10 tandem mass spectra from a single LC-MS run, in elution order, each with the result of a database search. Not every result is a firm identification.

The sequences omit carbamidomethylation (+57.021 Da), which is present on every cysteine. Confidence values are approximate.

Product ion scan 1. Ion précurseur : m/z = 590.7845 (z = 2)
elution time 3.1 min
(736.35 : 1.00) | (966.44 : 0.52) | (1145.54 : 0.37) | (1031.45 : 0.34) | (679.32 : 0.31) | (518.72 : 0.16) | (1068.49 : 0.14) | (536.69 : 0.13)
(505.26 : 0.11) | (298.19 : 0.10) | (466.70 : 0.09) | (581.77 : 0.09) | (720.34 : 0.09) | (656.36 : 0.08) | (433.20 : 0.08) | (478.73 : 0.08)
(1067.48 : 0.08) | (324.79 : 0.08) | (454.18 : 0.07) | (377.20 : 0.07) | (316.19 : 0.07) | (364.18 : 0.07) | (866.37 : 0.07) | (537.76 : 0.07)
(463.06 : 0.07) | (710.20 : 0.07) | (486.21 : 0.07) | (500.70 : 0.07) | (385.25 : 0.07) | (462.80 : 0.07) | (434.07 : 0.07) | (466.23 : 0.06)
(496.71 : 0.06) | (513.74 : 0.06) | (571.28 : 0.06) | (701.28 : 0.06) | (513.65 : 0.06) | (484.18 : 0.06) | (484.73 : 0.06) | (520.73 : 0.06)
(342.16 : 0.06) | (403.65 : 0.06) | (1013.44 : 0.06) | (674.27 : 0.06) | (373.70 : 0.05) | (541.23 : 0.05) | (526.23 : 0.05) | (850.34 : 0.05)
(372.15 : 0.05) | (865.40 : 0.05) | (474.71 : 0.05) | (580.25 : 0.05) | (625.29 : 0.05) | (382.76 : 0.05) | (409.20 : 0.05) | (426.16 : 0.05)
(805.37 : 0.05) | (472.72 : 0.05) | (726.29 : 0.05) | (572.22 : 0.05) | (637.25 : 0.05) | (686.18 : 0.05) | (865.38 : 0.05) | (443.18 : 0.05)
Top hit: LTTEGSSGATEK - 99%
PTMs: none
Molecular formula: C47H81N13O22
Calculated mass: 1179.5619 Da
Intensity explained: 38%
Protein: BSD domain-containing protein 1 (BSDC1, Q3SX22)
Residues: 93-104
Order taken from the database: G8-A9, T10-K12
Explained peaks:
316.19 → b3
377.20 → y3
433.20 → y9^2+
505.26 → y5
571.28 → b6-18
581.77 → precursor-18^2+
679.32 → y7
736.35 → y8
865.38 → y9
966.44 → y10
1067.48 → y11

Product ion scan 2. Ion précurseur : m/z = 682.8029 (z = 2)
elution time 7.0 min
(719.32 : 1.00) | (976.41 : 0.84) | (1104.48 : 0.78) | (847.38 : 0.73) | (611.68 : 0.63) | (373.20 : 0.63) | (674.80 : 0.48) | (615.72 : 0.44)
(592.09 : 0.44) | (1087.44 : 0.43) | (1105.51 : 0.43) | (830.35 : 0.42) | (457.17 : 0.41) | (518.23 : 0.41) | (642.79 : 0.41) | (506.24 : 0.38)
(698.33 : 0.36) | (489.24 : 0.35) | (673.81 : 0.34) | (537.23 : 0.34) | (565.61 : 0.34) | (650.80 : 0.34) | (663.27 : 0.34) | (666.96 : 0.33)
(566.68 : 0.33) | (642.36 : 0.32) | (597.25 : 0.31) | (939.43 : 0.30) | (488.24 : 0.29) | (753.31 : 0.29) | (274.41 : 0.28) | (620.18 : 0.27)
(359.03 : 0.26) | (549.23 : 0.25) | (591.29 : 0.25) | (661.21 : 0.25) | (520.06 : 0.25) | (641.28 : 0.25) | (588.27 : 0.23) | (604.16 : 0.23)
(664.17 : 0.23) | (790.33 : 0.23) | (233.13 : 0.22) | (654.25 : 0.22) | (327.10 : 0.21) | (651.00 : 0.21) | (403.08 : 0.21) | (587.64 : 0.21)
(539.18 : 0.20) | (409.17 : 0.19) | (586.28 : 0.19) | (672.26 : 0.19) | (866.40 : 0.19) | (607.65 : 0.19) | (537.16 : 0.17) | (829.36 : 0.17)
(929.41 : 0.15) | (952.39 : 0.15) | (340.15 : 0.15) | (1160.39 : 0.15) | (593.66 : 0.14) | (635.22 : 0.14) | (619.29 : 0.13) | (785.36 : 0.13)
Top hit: M[Oxidation]LQEQGSSDPEK - 99%
PTMs: oxidation on M1
Molecular formula: C54H89N15O24S
Calculated mass: 1363.5926 Da
Intensity explained: 34%
Protein: Translocase of outer mitochondrial membrane 34 (TOMM34, A0ABI0NLH2)
Residues: 38-49
Order taken from the database: M1-L2, G6-S7, P10-K12
Explained peaks:
233.13 → a2
373.20 → y3
488.24 → y4
518.23 → b4
650.80 → precursor-64^2+
673.81 → precursor-18^2+
719.32 → y7
790.33 → b7
829.36 → y8-18
830.35 → y8-17
847.38 → y8
976.41 → y9
1087.44 → y10-17
1104.48 → y10

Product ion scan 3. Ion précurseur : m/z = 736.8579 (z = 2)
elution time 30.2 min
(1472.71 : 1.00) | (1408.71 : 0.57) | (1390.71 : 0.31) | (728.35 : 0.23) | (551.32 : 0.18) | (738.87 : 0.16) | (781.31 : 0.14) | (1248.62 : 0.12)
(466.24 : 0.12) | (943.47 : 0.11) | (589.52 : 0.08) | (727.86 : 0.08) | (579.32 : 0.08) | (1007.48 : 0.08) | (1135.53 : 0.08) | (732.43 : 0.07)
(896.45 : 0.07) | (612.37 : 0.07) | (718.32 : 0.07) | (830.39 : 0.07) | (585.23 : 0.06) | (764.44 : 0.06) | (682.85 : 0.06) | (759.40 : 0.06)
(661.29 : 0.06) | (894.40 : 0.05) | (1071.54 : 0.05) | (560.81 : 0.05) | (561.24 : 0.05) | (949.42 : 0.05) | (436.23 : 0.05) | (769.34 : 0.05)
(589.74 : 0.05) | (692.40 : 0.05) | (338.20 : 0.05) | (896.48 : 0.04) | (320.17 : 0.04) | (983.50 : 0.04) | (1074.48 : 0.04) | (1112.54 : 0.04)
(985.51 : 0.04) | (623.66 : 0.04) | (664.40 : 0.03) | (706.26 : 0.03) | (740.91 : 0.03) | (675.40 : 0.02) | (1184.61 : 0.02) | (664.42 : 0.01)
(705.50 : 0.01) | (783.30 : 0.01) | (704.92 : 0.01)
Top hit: HSIQLLGM[Oxidation]SEDAR - 99%
PTMs: oxidation on M8
Molecular formula: C60H101N19O22S
Calculated mass: 1471.7089 Da
Intensity explained: 45%
Protein: NLR family pyrin domain containing 14 (NLRP14, A0A3Q1LRH3)
Residues: 324-336
Order taken from the database: H1-S2, G7-S9, D11-R13
Explained peaks:
320.17 → b3-18
466.24 → b4
579.32 → b5
664.42 → a6
692.40 → b6
727.86 → precursor-18^2+
728.35 → precursor-17^2+
781.31 → y7
894.40 → y8
983.50 → b9
1007.48 → y9
1071.54 → y10-64
1112.54 → b10
1135.53 → y10
1248.62 → y11
1472.71 → precursor

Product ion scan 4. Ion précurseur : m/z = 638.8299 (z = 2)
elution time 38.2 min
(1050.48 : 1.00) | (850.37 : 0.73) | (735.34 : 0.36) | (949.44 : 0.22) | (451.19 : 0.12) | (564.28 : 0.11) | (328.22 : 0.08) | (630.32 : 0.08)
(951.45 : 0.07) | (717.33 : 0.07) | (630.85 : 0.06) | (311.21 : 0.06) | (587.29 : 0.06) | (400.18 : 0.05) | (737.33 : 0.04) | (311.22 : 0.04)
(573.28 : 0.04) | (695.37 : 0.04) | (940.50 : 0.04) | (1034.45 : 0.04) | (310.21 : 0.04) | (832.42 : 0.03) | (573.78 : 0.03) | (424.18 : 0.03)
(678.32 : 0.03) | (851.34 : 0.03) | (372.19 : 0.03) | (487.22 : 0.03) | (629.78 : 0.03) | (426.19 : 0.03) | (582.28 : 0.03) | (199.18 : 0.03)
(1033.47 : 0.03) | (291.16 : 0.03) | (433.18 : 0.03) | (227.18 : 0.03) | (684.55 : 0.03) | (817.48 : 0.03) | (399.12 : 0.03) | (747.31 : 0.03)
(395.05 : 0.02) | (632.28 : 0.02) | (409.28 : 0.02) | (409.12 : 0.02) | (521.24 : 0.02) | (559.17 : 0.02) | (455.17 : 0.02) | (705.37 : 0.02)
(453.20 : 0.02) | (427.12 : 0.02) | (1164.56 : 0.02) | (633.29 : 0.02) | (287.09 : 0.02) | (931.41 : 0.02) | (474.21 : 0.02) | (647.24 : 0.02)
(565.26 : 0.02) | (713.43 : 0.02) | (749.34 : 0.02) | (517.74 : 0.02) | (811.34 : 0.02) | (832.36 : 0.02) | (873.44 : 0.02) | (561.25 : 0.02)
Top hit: LITVDGNICSGK - 99%
PTMs: only the fixed ones
Molecular formula: C53H93N15O19S
Calculated mass: 1275.6493 Da
Intensity explained: 73%
Protein: NADH dehydrogenase [ubiquinone] 1 alpha subcomplex subunit 10, mitochondrial (NDUFA10, P34942)
Residues: 47-58
Order taken from the database: S10-K12
Explained peaks:
199.18 → a2
227.18 → b2
291.16 → y3
310.21 → b3-18
328.22 → b3
400.18 → int DGNI
409.28 → b4-18
433.18 → y4-18
451.19 → y4
564.28 → y5
573.28 → y11-18^2+
573.78 → y11-17^2+
582.28 → y11^2+
630.32 → precursor-17^2+
678.32 → y6
695.37 → b7-18
717.33 → y7-18
735.34 → y7
832.36 → y8-18
850.37 → y8
931.41 → y9-18
949.44 → y9
1033.47 → y10-17
1050.48 → y10

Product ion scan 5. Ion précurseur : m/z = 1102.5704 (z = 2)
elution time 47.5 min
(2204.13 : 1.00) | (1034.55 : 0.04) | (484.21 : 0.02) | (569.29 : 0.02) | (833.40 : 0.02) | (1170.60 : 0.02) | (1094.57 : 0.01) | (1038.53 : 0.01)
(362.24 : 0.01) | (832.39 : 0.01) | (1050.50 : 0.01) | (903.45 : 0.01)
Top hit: IPEEQPVAAVPAAVPDEESKK - 60%
Explained peaks:
362.24 → y3
1034.55 → b10
1170.60 → y11
2204.13 → precursor

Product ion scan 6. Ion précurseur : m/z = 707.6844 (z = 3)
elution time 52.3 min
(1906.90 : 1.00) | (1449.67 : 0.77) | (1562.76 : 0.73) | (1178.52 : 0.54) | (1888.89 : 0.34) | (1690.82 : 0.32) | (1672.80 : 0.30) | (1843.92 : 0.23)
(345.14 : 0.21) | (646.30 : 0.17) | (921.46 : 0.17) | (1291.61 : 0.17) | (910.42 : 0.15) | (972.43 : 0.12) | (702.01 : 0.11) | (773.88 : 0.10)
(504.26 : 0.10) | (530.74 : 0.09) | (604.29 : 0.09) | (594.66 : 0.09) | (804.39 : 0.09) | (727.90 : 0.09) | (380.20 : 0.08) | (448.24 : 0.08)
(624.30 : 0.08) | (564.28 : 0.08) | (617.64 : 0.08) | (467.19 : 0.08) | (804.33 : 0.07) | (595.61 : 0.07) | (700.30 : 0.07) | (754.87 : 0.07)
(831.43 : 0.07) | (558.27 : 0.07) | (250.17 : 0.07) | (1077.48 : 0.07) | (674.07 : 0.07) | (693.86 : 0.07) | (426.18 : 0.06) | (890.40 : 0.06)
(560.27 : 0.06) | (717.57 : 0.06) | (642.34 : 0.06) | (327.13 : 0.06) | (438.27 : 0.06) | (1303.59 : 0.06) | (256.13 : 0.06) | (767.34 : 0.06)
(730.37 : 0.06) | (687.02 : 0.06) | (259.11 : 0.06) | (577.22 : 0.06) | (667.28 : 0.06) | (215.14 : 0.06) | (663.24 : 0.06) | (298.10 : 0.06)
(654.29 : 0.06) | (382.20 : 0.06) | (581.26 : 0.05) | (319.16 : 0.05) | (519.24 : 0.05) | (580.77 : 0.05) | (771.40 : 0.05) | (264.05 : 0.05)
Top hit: TLSEQLSAITSTHTM[Oxidation]EVEK - 99%
PTMs: oxidation on M15
Molecular formula: C88H149N23O35S
Calculated mass: 2120.0307 Da
Intensity explained: 62%
Protein: Unconventional myosin-Vb (MYO5B, A0A3Q1MKF2)
Residues: 939-957
Order taken from the database: T1-L2, S7-A8, S11-M15, E16-K19
Explained peaks:
215.14 → b2
345.14 → int SEQ
504.26 → y4
530.74 → y9-17^2+
580.77 → y10-18^2+
581.26 → y10-17^2+
646.30 → y11^2+
702.01 → precursor-17^3+
910.42 → y16^2+
972.43 → y8-18
1077.48 → y9
1178.52 → y10
1291.61 → y11
1449.67 → y13
1562.76 → y14
1672.80 → y15-18
1690.82 → y15
1888.89 → y17-18
1906.90 → y17

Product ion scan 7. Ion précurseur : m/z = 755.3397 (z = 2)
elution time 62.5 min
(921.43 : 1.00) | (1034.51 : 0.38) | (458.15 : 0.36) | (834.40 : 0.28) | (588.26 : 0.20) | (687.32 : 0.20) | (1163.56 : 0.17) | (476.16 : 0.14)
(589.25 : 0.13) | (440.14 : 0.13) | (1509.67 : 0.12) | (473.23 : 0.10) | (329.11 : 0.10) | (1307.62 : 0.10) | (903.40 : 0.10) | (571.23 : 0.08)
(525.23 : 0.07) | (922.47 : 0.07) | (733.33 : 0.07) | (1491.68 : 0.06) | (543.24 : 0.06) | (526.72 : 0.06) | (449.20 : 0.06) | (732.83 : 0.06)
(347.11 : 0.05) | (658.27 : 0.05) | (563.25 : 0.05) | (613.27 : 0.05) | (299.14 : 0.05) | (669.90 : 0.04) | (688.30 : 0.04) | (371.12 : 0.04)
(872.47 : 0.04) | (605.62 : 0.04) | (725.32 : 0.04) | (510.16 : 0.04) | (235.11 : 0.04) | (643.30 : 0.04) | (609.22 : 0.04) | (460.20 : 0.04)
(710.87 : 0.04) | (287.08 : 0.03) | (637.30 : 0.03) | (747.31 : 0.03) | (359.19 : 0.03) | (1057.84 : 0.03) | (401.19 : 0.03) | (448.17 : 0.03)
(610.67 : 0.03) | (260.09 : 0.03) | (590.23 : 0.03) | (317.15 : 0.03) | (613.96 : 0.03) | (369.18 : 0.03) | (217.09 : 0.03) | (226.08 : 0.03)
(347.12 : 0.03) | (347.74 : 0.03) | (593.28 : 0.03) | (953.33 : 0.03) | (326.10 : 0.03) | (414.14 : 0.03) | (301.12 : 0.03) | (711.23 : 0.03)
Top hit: SDGSEISFVDYYK - 99%
PTMs: none
Molecular formula: C68H96N14O25
Calculated mass: 1508.6671 Da
Intensity explained: 65%
Protein: PIWIL3 (PIWIL3, E1B838)
Residues: 361-373
Order taken from the database: S1-D2, Y11-K13
Explained peaks:
260.09 → b3
329.11 → b4-18
347.12 → b4
449.20 → int SFVD
458.15 → b5-18
473.23 → y3
476.16 → b5
525.23 → int FVDY
571.23 → b6-18
588.26 → y4
589.25 → b6
658.27 → b7-18
687.32 → y5
834.40 → y6
921.43 → y7
1034.51 → y8
1163.56 → y9
1307.62 → y11
1509.67 → precursor

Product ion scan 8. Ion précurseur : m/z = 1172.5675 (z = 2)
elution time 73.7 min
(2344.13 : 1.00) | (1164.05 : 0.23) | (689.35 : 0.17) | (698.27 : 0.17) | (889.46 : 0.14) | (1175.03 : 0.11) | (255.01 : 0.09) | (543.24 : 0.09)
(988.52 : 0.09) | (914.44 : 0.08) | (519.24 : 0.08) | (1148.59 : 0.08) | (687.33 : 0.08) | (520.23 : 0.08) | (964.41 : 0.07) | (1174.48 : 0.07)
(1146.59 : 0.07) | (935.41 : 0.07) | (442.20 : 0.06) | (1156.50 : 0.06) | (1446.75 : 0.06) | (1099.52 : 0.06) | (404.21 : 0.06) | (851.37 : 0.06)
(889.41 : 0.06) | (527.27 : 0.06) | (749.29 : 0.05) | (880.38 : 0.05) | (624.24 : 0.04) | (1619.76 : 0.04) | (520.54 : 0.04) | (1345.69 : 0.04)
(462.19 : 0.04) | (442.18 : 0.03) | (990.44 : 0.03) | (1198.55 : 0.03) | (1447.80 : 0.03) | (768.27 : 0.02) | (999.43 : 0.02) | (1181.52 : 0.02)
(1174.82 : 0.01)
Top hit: EANYYGSLTQAGTVSLGLDAEGK - 90%
PTMs: none
Molecular formula: C101H158N26O38
Calculated mass: 2343.1230 Da
Intensity explained: 62%
Protein: Inositol-3-phosphate synthase 1 (ISYNA1, Q2NL29)
Residues: 95-117
Order taken from the database: E1-G6, S7-L8, Q10-A11, G12-T13, S15-L16, G17-L18, A20-K23
Explained peaks:
404.21 → y4
519.24 → y5
624.24 → b5-17
689.35 → y7
698.27 → b6
880.38 → b8-18
889.46 → y9
988.52 → y10
999.43 → b9
1099.52 → y22-17^2+
1146.59 → y12
1164.05 → precursor-17^2+
1181.52 → b11-17
1198.55 → b11
1345.69 → y14
1446.75 → y15
2344.13 → precursor

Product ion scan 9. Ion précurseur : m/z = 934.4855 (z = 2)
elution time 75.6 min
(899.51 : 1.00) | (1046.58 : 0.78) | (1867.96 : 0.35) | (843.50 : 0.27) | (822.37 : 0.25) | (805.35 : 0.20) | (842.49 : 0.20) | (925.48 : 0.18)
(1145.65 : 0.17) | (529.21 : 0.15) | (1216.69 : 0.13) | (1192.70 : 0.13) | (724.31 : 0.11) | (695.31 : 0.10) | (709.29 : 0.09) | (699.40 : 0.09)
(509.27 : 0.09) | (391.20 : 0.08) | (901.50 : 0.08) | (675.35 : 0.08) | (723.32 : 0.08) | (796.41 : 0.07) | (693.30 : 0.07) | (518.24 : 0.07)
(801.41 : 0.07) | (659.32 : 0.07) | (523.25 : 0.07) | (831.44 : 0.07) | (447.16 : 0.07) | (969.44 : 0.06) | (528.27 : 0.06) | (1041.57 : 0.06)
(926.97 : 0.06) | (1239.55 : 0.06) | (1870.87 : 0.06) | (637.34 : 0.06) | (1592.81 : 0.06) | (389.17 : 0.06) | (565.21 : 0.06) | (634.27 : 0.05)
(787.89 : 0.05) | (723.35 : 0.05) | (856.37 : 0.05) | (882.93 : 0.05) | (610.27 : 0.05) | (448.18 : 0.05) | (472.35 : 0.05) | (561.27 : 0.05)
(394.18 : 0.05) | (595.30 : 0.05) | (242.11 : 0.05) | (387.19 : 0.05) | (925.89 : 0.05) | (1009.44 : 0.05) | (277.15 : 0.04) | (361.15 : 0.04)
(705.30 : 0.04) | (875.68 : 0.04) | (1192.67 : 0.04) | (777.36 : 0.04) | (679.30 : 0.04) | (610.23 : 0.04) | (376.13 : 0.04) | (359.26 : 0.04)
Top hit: LYNTCAVFGPDGTLLVK - 99%
PTMs: only the fixed ones
Molecular formula: C85H134N20O25S
Calculated mass: 1866.9550 Da
Intensity explained: 60%
Protein: Omega-amidase NIT2 (NIT2, Q2T9R6)
Residues: 93-109
Order taken from the database: L1-Y2, T4-C5, P10-T13, L15-K17
Explained peaks:
277.15 → b2
359.26 → y3
376.13 → int NTC
387.19 → int DGTL
391.20 → b3
447.16 → int NTCA
472.35 → y4
634.27 → b5-18
695.31 → a6
705.30 → b6-18
723.32 → b6
787.89 → y15-17^2+
796.41 → y15^2+
805.35 → b7-17
822.37 → b7
842.49 → y8
899.51 → y9
925.48 → precursor-18^2+
969.44 → b8
1009.44 → b9-17
1046.58 → y10
1145.65 → y11
1216.69 → y12
1867.96 → precursor

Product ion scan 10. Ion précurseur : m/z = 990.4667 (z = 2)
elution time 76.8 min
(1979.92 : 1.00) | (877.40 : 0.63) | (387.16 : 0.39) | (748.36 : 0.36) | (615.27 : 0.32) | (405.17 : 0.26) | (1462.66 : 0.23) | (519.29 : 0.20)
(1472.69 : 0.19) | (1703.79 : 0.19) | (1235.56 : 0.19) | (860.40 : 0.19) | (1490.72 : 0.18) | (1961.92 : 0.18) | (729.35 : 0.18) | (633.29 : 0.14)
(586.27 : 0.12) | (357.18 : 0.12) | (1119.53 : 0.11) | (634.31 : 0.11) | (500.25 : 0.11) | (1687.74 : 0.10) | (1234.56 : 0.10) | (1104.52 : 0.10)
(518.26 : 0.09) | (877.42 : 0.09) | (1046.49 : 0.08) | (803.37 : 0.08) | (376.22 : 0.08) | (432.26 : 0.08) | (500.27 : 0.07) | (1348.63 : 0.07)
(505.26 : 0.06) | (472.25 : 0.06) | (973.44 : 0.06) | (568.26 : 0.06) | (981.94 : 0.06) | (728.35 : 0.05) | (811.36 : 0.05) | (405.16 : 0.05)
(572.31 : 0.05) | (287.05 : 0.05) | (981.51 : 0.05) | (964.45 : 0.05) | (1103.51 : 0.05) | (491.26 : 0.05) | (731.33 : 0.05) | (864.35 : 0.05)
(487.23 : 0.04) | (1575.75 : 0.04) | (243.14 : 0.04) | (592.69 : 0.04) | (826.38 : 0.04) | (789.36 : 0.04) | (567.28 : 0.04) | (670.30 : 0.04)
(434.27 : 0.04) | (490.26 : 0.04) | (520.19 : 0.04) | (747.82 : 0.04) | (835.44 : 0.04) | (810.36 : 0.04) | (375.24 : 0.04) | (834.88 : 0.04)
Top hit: EFQLDLDEIENDSGTVR - 99%
PTMs: none
Molecular formula: C83H130N22O34
Calculated mass: 1978.9120 Da
Intensity explained: 64%
Protein: Cytoskeleton-associated protein 5 (CKAP5, A0AAA9T894)
Residues: 1483-1499
Order taken from the database: E1-F2, E8-I9, T15-R17
Explained peaks:
357.18 → int QLD
375.24 → y3
387.16 → b3-18
405.17 → b3
432.26 → y4
487.23 → y9-17^2+
500.25 → b4-18
518.26 → b4
519.29 → y5
615.27 → b5-18
633.29 → b5
634.31 → y6
728.35 → b6-18
729.35 → b6-17
731.33 → y7-17
748.36 → y7
877.40 → y8
973.44 → y9-17
981.94 → precursor-17^2+
1103.51 → b9
1119.53 → y10
1234.56 → y11
1462.66 → y13
1575.75 → y14
1703.79 → y15
1979.92 → precursor

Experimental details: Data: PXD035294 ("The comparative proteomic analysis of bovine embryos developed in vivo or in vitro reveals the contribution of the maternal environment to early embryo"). The sample is from Bos taurus. The protease used was trypsin. The mass spectrometer was timsTOF.